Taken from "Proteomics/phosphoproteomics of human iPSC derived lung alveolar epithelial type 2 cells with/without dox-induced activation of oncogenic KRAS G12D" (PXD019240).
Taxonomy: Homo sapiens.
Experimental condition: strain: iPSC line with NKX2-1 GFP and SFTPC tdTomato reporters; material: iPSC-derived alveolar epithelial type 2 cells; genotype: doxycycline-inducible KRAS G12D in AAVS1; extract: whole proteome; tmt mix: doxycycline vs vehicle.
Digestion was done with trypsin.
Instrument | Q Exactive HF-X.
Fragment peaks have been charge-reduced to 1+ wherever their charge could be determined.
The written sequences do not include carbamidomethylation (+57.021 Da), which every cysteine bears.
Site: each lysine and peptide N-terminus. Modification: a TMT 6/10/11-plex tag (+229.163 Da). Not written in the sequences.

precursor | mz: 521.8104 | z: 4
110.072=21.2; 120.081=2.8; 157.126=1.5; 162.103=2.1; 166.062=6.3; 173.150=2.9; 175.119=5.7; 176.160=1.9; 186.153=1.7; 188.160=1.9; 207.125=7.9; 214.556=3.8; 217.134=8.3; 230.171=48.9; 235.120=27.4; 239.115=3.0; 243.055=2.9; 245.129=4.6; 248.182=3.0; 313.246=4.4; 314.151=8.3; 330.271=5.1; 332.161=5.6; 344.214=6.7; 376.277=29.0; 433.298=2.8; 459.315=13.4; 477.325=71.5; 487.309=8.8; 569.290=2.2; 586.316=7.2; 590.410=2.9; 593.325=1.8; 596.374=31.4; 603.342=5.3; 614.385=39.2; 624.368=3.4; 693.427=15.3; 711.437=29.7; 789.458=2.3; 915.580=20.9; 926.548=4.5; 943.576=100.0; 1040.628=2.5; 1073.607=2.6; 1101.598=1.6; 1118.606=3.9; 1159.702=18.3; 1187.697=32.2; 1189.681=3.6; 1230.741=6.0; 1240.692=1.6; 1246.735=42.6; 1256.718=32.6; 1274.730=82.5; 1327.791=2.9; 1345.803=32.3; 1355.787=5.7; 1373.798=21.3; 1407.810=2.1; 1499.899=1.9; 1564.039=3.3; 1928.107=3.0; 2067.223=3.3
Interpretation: NQNKPFSVPHTK - almost certain
Modified residues: only the fixed ones
Mass error: -1.1 ppm
Matched intensity: 88%
Cleavages seen: 10 of 11
Protein's organism: Homo sapiens
Observed mass: 2083.212 Da
Order not fixed by the main ion series: Q2-N3
Annotation: imm H = 110.072; imm F = 120.081; PH-28 internal = 207.125; PF-28 internal = 217.134; intact tag = 230.171; PH internal = 235.120; HT internal = 239.115; PF internal = 245.129; PFS-18 internal = 314.151; PFS internal = 332.161; b1 = 344.214; y1 = 376.277; y2-18 = 459.315; y2 = 477.325; b3-17 = 569.290; b3 = 586.316; y3-18 = 596.374; y3 = 614.385; y4-18 = 693.427; y4 = 711.437; a4 = 915.580; b4-17 = 926.548; b4 = 943.576; b5 = 1040.628; a6 = 1159.702; b6 = 1187.697; a7 = 1246.735; b7-18 = 1256.718; b7 = 1274.730; a8 = 1345.803; b8-18 = 1355.787; b8 = 1373.798